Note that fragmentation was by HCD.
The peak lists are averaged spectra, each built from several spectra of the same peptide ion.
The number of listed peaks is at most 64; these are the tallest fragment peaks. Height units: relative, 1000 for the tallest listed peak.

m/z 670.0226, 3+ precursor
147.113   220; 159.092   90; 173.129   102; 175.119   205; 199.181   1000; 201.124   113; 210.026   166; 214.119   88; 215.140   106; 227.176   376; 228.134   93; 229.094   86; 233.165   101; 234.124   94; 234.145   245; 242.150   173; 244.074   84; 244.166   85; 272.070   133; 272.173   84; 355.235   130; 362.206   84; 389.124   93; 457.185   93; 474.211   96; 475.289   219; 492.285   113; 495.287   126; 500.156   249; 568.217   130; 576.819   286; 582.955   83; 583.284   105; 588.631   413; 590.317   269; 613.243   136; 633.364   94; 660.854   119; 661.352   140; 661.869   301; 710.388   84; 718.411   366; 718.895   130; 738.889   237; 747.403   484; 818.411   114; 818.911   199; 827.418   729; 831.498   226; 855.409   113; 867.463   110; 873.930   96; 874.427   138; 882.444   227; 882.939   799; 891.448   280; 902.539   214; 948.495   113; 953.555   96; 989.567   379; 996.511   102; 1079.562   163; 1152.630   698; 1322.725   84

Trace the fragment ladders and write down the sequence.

The precursor is at m/z 670.0226, its charge is 3+, and its neutral mass is 2007.046 Da.

y fragments, read from the C-terminus, starting with one water and one proton (19.018):
y1 147.113: +128.095 = K
y2 234.145: +87.032 = S
y3 362.206: +128.061 = Q
y4 475.289: +113.083 = L/I
y5 590.317: +115.028 = D
y6 718.411: +128.094 = K
y7 831.498: +113.087 = L/I
y8 902.539: +71.041 = A
y9 989.567: +87.028 = S
y10 1152.630: +163.063 = Y
y12 1322.725: +170.095 = a gap, perhaps A + V, or G + L/I
Last y ion to whole peptide (MH+): 685.33 = residues not identified by this step

Beginning at a proton (1.007), read the b ions from the N-terminus:
b2 227.176: +226.169 = a gap consistent with L/I + L/I
b3 355.235: +128.059 = Q

Between the cleavages of b 355.235 and y 1322.725, by the precursor mass: 331.10 = residues not identified by this step

So far the sequence reads {226.169}Q{331.10}{170.095}YSALKDLQSK, with masses in place of the unread parts. Any L could be I.

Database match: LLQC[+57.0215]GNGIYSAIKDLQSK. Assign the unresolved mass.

Gap 226.169 -> LL (226.168)
Gap 331.10 -> C[+57.0215]GN (331.095)
Gap 170.095 -> GI (170.106)
The whole peptide comes to 2007.046 Da, against 2007.046 measured.

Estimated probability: 99%
Peak assignments: y1 147.113, a2 199.181, b2 227.176, internal GNG 229.094, y2 234.145, internal LQ 242.150, b3 355.235, y3 362.206, internal C[+57.0215]GNG 389.124, y4 475.289, y9++ 495.287, y10++ 576.819, y5 590.317, y11++ 633.364, y12++ 661.869, y6 718.411, y13++ 718.895, y14-NH3++ 738.889, y14++ 747.403, y15-H2O++ 818.411, y15-NH3++ 818.911, y15++ 827.418, y7 831.498, y16-H2O++ 882.444, y16-NH3++ 882.939, y16++ 891.448, y8 902.539, y9 989.567, y10 1152.630, y12 1322.725